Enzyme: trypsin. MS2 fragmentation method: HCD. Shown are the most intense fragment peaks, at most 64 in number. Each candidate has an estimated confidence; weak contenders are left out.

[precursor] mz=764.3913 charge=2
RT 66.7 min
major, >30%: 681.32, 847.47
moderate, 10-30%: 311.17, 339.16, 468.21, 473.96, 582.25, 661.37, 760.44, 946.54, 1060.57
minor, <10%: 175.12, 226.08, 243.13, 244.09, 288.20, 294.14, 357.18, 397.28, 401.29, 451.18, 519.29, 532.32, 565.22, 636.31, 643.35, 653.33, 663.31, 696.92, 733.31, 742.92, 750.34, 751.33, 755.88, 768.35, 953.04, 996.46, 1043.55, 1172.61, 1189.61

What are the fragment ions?
175.12 → y1
226.08 → b2
243.13 → internal-IE
244.09 → internal-EN
288.20 → y2
311.17 → a3
339.16 → b3
357.18 → internal-NIE
401.29 → y3
451.18 → b4-NH3
468.21 → b4
532.32 → y4
565.22 → b5-NH3
582.25 → b5
643.35 → y5-H2O
661.37 → y5
663.31 → b6-H2O
681.32 → b6
750.34 → b7-H2O
751.33 → b7-NH3
755.88 → parent-NH3++
760.44 → y6
768.35 → b7
847.47 → y7
946.54 → y8
996.46 → b9
1043.55 → y9-NH3
1060.57 → y9
1172.61 → y10-NH3
1189.61 → y10

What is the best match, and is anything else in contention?
(pyro)-QNIENVSVEMLLR (prob. 99%)